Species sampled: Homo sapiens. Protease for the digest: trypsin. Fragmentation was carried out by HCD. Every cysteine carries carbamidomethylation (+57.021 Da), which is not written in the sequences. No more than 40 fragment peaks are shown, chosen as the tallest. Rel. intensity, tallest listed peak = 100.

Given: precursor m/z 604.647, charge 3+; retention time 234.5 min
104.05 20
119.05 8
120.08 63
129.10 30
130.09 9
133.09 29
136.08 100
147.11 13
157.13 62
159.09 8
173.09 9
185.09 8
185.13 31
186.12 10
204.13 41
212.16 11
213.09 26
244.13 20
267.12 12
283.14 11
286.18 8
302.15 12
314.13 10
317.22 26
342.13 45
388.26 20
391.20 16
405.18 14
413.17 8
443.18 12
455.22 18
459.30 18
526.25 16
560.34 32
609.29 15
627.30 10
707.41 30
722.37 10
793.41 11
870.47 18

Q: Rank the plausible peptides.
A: ALTPDEIAMYFTAAIGK - confident, 99%

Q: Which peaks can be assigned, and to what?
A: immonium M at 104.05, immonium F at 120.08, y1-H2O at 129.10, y1-NH3 at 130.09, immonium Y at 136.08, y1 at 147.11, a2 at 157.13, int. TA at 173.09, int. PD-CO at 185.09, b2 at 185.13, y2-H2O at 186.12, y2 at 204.13, int. PD at 213.09, int. TAA at 244.13, b3 at 286.18, int. TPD at 314.13, y3 at 317.22, int. PDE at 342.13, y4 at 388.26, int. FTAA at 391.20, int. TPDE at 443.18, int. PDEI at 455.22, y5 at 459.30, int. PDEIA at 526.25, y6 at 560.34, b6-H2O at 609.29, b6 at 627.30, y7 at 707.41, b7-H2O at 722.37, b8-H2O at 793.41, y8 at 870.47

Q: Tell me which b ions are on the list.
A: b2, b3 and b6.